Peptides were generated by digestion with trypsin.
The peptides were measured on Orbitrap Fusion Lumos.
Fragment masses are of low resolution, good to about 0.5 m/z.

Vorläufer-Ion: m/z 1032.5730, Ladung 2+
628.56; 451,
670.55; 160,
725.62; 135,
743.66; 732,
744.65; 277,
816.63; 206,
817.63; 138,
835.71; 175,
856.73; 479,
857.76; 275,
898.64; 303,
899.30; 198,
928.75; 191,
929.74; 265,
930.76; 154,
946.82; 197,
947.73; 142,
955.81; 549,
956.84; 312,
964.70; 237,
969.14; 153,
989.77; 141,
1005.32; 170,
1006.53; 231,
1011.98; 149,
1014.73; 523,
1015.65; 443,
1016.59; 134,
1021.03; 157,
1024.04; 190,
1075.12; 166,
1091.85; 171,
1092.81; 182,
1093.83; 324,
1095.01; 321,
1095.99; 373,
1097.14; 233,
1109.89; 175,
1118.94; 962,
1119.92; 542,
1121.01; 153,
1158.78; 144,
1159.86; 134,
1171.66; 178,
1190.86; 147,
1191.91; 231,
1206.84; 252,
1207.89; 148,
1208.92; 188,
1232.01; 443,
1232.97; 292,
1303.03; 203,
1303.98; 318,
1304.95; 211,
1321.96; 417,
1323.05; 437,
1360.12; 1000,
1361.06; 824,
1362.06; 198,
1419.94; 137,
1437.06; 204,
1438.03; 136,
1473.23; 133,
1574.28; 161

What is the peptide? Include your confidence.
- QNTFTIGALYVLDPLTAVK | 99%

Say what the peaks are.
y6 at 628.56, y7 at 743.66, y8 at 856.73, y9 at 955.81, y10 at 1118.94, y11 at 1232.01, y12 at 1303.03, y13 at 1360.12, y14 at 1473.23, y15 at 1574.28, b9 at 946.82, b10 at 1109.89, b11 at 1208.92, b12 at 1321.96, b13 at 1437.06, y7-H2O at 725.62, b8-NH3 at 816.63, b9-H2O at 928.75, b9-NH3 at 929.74, b10-H2O at 1091.85, b10-NH3 at 1092.81, b11-H2O at 1190.86, b11-NH3 at 1191.91, b13-NH3 at 1419.94, parent-H2O++ at 1024.04, b8-NH3 iso1 at 817.63, y8 iso1 at 857.76, b9-NH3 iso1 at 930.76, b9 iso1 at 947.73, y9 iso1 at 956.84, y10 iso1 at 1119.92, y11 iso1 at 1232.97, y13 iso1 at 1361.06, b13 iso1 at 1438.03

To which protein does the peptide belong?
Uncharacterized protein (SELMODRAFT_143103, D8R0W2), residues 210 to 228.

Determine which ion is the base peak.
m/z 1360.12: y13, the last 13 residues (GALYVLDPLTAVK), charge 1+.